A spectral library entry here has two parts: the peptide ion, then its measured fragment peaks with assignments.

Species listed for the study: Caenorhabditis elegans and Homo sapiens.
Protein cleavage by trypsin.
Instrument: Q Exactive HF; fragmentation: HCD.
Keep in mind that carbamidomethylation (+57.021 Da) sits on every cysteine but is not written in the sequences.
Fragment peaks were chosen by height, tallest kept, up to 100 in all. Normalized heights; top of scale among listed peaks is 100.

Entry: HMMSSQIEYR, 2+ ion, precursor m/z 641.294
<pre>
101.072: 4.1 <immonium Q>
102.056: 4.3 <immonium E>
104.054: 2.5 <immonium M>
110.072: 100.0 <immonium H>
112.087: 3.2 <immonium R-NH3>
115.087: 2.2
120.081: 5.4
128.071: 2.0
128.081: 1.9
129.066: 3.1
129.103: 17.7
130.087: 7.6
131.094: 2.0
136.076: 14.1 <immonium Y>
138.066: 8.1
141.103: 2.0
147.113: 21.5
152.071: 2.3
155.081: 1.9
155.093: 2.8
156.077: 2.0
157.061: 2.0
157.097: 2.0
158.092: 6.0 <y1-NH3>
159.077: 2.1
166.062: 2.0
169.098: 2.4
171.113: 1.8
173.092: 2.4
175.119: 25.5 <y1>
176.082: 2.6
183.150: 1.9
185.092: 2.1
186.088: 3.0
187.108: 2.3
187.145: 3.8
193.109: 50.0
197.128: 2.2
199.108: 3.2
201.123: 15.1
204.134: 2.2
215.140: 2.1
216.099: 2.2 <int. SQ>
217.082: 2.3
218.150: 2.2
221.103: 2.4
227.104: 2.3
229.118: 9.3
230.114: 3.6
240.134: 5.1
241.112: 11.4 <a2>
243.094: 4.2
244.166: 2.5
246.182: 4.5
249.097: 2.1
249.159: 3.8
251.102: 1.9
252.079: 1.9
258.144: 5.5
264.135: 2.5
266.124: 3.0
269.106: 30.9 <b2>
273.133: 1.8
279.098: 6.8
282.145: 4.7
283.142: 2.5
300.156: 2.9
301.128: 4.5
301.156: 2.6
310.176: 4.7
314.133: 5.5
321.156: 2.0 <y2-NH3>
329.181: 3.2 <int. SQI>
338.183: 15.4 <y2>
351.178: 2.7
352.140: 2.4
378.166: 3.6
382.137: 12.2 <b3-H2O>
385.171: 2.3
400.147: 2.2 <b3>
400.217: 2.1
402.181: 2.3
414.210: 3.6
485.718: 4.3
503.233: 8.5
518.282: 5.0
577.287: 1.8
583.267: 2.3
623.332: 3.4
632.297: 2.9
740.336: 7.2
760.370: 4.3
795.401: 4.5 <y6>
868.399: 9.9
882.432: 13.6 <y7>
955.427: 2.2
995.450: 2.0
1005.453: 4.1
1013.475: 33.4 <y8>
1144.514: 18.9 <y9>
</pre>
Confidence: 99%

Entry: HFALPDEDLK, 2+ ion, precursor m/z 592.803
<pre>
84.045: 6.6 <immonium E-H2O>
84.081: 16.7 <immonium K-NH3>
86.091: 2.6
86.097: 50.3 <immonium L/I>
87.056: 3.1
88.040: 2.8 <immonium D>
101.072: 5.3
102.056: 9.6 <immonium E>
104.053: 4.5
110.072: 100.0 <immonium H>
120.081: 16.9 <immonium F>
129.066: 2.8
129.102: 28.4 <y1-H2O>
130.086: 20.2 <y1-NH3>
133.032: 2.9
133.043: 2.7
136.076: 26.2
138.066: 7.1
141.102: 5.3
143.118: 3.3
147.113: 36.2 <y1>
150.058: 10.6
155.082: 3.1
157.097: 2.8
157.134: 5.1 <int. AL-CO>
159.076: 3.2
166.061: 2.2
167.082: 4.8
169.098: 5.3
171.077: 2.1
171.113: 2.4
171.150: 4.7
175.119: 9.4
183.077: 2.1
183.113: 2.3
183.149: 3.4 <int. LP-CO>
185.093: 3.3 <int. PD-CO>
185.129: 4.5 <int. AL>
185.165: 2.3
186.089: 2.1
186.124: 5.0
187.108: 3.3
187.144: 3.9
191.117: 2.2 <int. FA-CO>
195.077: 2.4
197.129: 3.1
199.145: 2.8
199.181: 3.6
201.088: 3.4
201.124: 3.8 <int. DL-CO>
203.103: 2.9
209.104: 2.5
211.145: 2.4 <int. LP>
212.120: 5.5
213.087: 8.0 <int. PD>
215.139: 3.5
219.113: 7.3 <int. FA>
223.107: 3.4
226.120: 2.4
227.175: 3.0
229.117: 2.3 <int. DL>
242.187: 3.6 <y2-H2O>
244.166: 5.7
245.078: 2.9 <int. DE>
251.105: 6.0
257.140: 48.5 <a2>
260.197: 25.5 <y2>
268.107: 2.3
270.182: 3.5
285.134: 46.8 <b2>
302.722: 2.3
338.161: 18.6 <b3-H2O>
342.130: 9.0 <int. PDE>
355.070: 2.5
356.171: 20.3 <b3>
360.104: 2.2 <int. DED>
375.224: 5.5 <y3>
395.202: 2.1
441.261: 4.7 <a4>
457.156: 28.5 <int. PDED>
469.257: 18.9 <b4>
486.254: 2.8 <y4-H2O>
504.266: 10.0 <y4>
542.245: 4.1
570.241: 9.0 <int. PDEDL>
619.295: 2.5 <y5>
641.277: 2.3
681.330: 3.3 <b6>
683.326: 2.1
685.346: 2.1
693.301: 2.2
698.330: 2.6 <y6-H2O>
716.347: 30.6 <y6>
822.345: 4.9
829.433: 6.2 <y7>
873.436: 2.3
900.468: 15.0 <y8>
907.395: 2.3 <b8-H2O>
925.406: 7.0 <b8>
1047.544: 6.7 <y9>
</pre>
Confidence: 99%

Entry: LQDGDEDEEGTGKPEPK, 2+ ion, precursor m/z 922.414
<pre>
129.102: 21.2 <y1-H2O>
131.118: 40.3
147.113: 18.0 <y1>
152.539: 6.6
175.118: 13.6
190.636: 7.5
204.134: 7.9
210.042: 15.3
210.065: 11.5
225.123: 18.4 <b2-NH3>
226.155: 16.4 <y2-H2O>
227.103: 8.9 <int. PE>
242.150: 45.4 <b2>
244.093: 11.3 <int. QD>
244.165: 100.0 <y2>
258.144: 9.7
284.122: 8.4
284.160: 7.6
297.072: 7.7
302.727: 11.9
327.129: 7.5
343.125: 8.1
357.176: 9.6 <b3>
399.115: 12.7
411.201: 6.8
470.259: 55.7 <y4>
507.239: 13.1
542.069: 8.9
655.381: 10.0 <y6>
756.425: 17.6 <y7>
801.841: 28.2 <y15^2>
813.443: 33.2 <y8>
815.408: 9.6
857.354: 18.8 <y16-NH3^2>
858.449: 15.1
862.465: 20.8
904.458: 13.3
904.883: 17.6
942.492: 11.2 <y9>
1071.515: 11.2 <y10>
1186.560: 20.9 <y11>
1315.603: 13.1 <y12>
1487.642: 19.0 <y14>
1600.672: 9.8 <b15>
1602.683: 64.4 <y15>
</pre>
Confidence: 99%

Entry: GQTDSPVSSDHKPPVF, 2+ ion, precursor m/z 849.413
<pre>
119.082: 3.8
120.081: 5.6 <immonium F>
129.066: 12.4
129.103: 21.7
130.086: 12.3
131.082: 8.7
136.062: 10.6
136.076: 8.0
141.066: 15.3
147.113: 22.6
152.057: 9.3
158.091: 3.8 <a2>
159.077: 18.0
169.061: 14.8 <b2-NH3>
169.097: 6.7
169.133: 9.8
171.076: 5.8
172.072: 3.8
175.119: 15.4
185.092: 7.6
186.088: 34.8 <b2>
189.086: 5.0
195.113: 5.6
197.129: 15.5
198.087: 4.7
199.071: 11.0
200.138: 5.2
201.123: 15.7
212.104: 6.7
213.088: 4.6
216.098: 34.5
217.082: 9.6
227.066: 9.3
228.135: 6.0
229.095: 5.1
229.117: 4.8
230.114: 9.8
240.134: 6.2
244.166: 7.3
245.076: 12.2
258.145: 12.9
266.161: 14.5
270.107: 15.5 <b3-NH3>
276.155: 10.7
283.139: 4.6
284.160: 5.3 <int. SPV>
287.135: 10.0 <b3>
288.119: 5.0
294.181: 5.7 <int. PPV>
295.109: 3.8
297.157: 6.9
304.114: 8.2 <int. TDS>
312.049: 5.8
332.110: 17.7
362.207: 10.4 <y3>
367.124: 4.9
385.136: 8.9 <b4-NH3>
403.147: 15.8
439.212: 6.2
453.193: 4.6
459.261: 100.0 <y4>
468.218: 5.0 <int. SDHK>
471.185: 4.2 <b5-H2O>
486.220: 5.2 <int. PVSSD>
488.237: 4.8
507.253: 4.4 <y9^2>
510.258: 5.9
511.249: 4.1
516.238: 4.4
522.779: 5.3
526.252: 4.8
555.255: 13.6
587.356: 7.5 <y5>
605.321: 20.3 <y11^2>
621.377: 5.8
623.278: 6.9 <int. PVSSDH>
638.310: 7.0
648.829: 11.8 <y12^2>
660.332: 4.1
710.304: 4.9
720.343: 5.1
724.414: 6.4 <y6>
739.360: 6.7
751.374: 29.8
756.355: 4.0
756.869: 10.5 <y14^2>
812.379: 4.5 <y15-NH3^2>
838.406: 10.6
840.405: 3.8 <precursor-H2O^2>
941.410: 4.1
953.435: 3.9
982.521: 4.3
1013.496: 9.8 <y9>
1044.540: 4.0
1054.474: 7.6
1147.505: 7.0
1209.620: 11.0 <y11>
1210.608: 4.1
1239.558: 16.1 <b12>
1512.719: 4.0 <y14>
</pre>
Confidence: 99%

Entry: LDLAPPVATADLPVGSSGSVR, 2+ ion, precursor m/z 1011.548
<pre>
141.102: 4.4 <int. AP-CO>
143.118: 2.0 <int. VA-CO>
147.113: 8.3
155.082: 2.3 <int. AT-H2O>
157.133: 2.7 <int. LA-CO>
158.092: 1.9 <y1-NH3>
159.092: 2.4
167.118: 2.0 <int. PP-CO>
169.098: 6.9 <int. AP>
169.134: 6.7 <int. PV-CO>
171.113: 2.5 <int. VA>
173.092: 2.3 <int. AT>
173.128: 2.1
175.119: 13.5 <y1>
183.113: 2.9
183.149: 3.2 <int. LP-CO>
184.073: 3.1
185.128: 3.1 <int. LA>
185.165: 2.3
187.071: 1.9 <int. AD>
187.108: 3.1 <int. SV>
187.144: 4.4
195.112: 4.3 <int. PP>
197.128: 7.5 <int. PV>
199.108: 3.5
199.180: 2.2
200.139: 2.4
201.124: 6.5 <a2>
211.144: 3.2 <int. LP>
212.103: 2.5
213.087: 2.8
213.160: 1.9
215.139: 4.8
216.098: 2.2
226.119: 2.5
227.102: 3.0
228.134: 4.1
229.118: 12.5 <b2>
240.134: 2.3
242.150: 3.0
243.134: 3.2
244.093: 2.3
244.166: 4.1
254.151: 2.6 <int. PVG>
255.134: 1.9
258.144: 2.5
260.196: 1.9
261.125: 1.9
266.186: 2.2
268.165: 4.7 <int. PVA>
283.142: 3.6
290.147: 2.0
294.181: 13.7 <int. PPV>
300.157: 6.0 <int. DLA>
302.717: 1.9
314.206: 2.0 <a3>
325.187: 2.4
326.171: 4.9 <int. DLP>
337.223: 2.4
342.203: 16.8 <b3>
357.178: 1.9
365.219: 12.4 <int. APPV>
369.216: 1.9 <int. PVAT>
385.246: 2.0 <a4>
397.206: 3.4 <int. DLAP>
413.238: 2.6 <b4>
448.254: 3.1
466.267: 4.1 <int. PPVAT>
510.297: 1.9 <b5>
519.292: 2.8
537.297: 2.8
555.271: 2.4
577.791: 1.9
649.326: 5.4 <y7>
650.341: 2.5
652.329: 13.0
748.395: 3.1 <y8>
756.901: 3.5 <y16^2>
757.399: 3.7 <y16^2 13C>
765.417: 5.0
796.429: 8.0 <y17-H2O^2>
805.433: 100.0 <y17^2>
806.110: 2.0
828.421: 2.8 <y9-NH3>
845.449: 33.2 <y9>
904.452: 1.9
958.535: 25.6 <y10>
993.496: 1.9
1073.560: 11.4 <y11>
1074.550: 3.4
1105.548: 2.2
1144.597: 11.0 <y12>
1245.641: 17.2 <y13>
1316.681: 17.7 <y14>
1359.691: 2.7
1372.187: 2.0
1415.742: 4.5 <y15>
1474.709: 3.0
1512.801: 17.6 <y16>
1609.856: 25.2 <y17>
</pre>
Confidence: 99%

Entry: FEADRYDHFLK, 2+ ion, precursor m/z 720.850
<pre>
101.071: 13.8
102.055: 8.5 <immonium E>
110.072: 44.6 <immonium H>
112.087: 6.6 <immonium R-NH3>
115.087: 5.8
120.081: 100.0 <immonium F>
128.082: 8.2
129.066: 6.9
129.102: 56.3 <y1-H2O>
130.087: 35.4 <y1-NH3>
133.061: 6.7
136.076: 20.2 <immonium Y>
141.066: 5.1
141.102: 5.5
143.082: 4.9
147.113: 62.0 <y1>
152.057: 4.9
155.081: 4.9
157.097: 6.0
157.133: 4.9
158.093: 7.0
159.076: 8.5 <int. AD-CO>
159.091: 4.8
167.081: 5.4
171.113: 6.6
171.149: 4.6
172.072: 4.7
173.129: 11.8
175.119: 28.5
183.113: 5.8
184.073: 4.6
185.091: 11.3
185.164: 9.7
186.089: 5.6
187.071: 7.6 <int. AD>
187.108: 25.3
187.144: 7.0
197.129: 6.2
198.088: 5.4
199.108: 4.6
200.104: 4.9
201.123: 16.4
202.083: 6.5
204.134: 4.6
212.102: 6.1
213.086: 4.7
213.160: 5.8
215.140: 9.7
216.098: 6.3
226.118: 5.1
229.119: 8.2
233.165: 5.5 <int. FL-CO>
234.145: 6.7
242.151: 4.8
242.186: 6.4 <y2-H2O>
244.094: 4.9
244.166: 4.9
246.156: 6.1
249.124: 14.9 <a2>
255.144: 4.7
260.197: 30.3 <y2>
261.160: 5.1 <int. FL>
262.118: 10.5
277.119: 11.2 <b2>
285.135: 8.0 <int. HF>
288.202: 4.9
311.174: 4.9
313.168: 5.3
314.173: 6.0
331.140: 6.0
380.206: 5.4
402.174: 6.9
407.267: 12.4 <y3>
489.759: 6.3 <y7^2>
503.723: 68.9
508.712: 7.2 <b8-H2O^2>
517.721: 85.5 <b8^2>
544.325: 10.8 <y4>
556.752: 7.0
568.248: 6.5
577.257: 45.3
582.254: 6.8 <b9-H2O^2>
582.792: 5.6 <y9^2>
591.256: 40.8 <b9^2>
621.263: 5.9
647.319: 5.4 <y10^2>
647.799: 8.9 <b10^2>
679.326: 7.0
703.366: 8.9
711.843: 14.3 <precursor-H2O^2>
794.351: 8.1
897.377: 45.0 <b7>
907.437: 11.9
971.442: 4.6
1020.514: 4.9
1034.433: 37.6 <b8>
1153.516: 9.5 <a9>
1164.585: 5.3 <y9>
1181.502: 13.8 <b9>
1294.585: 7.3 <b10>
</pre>
Confidence: 99%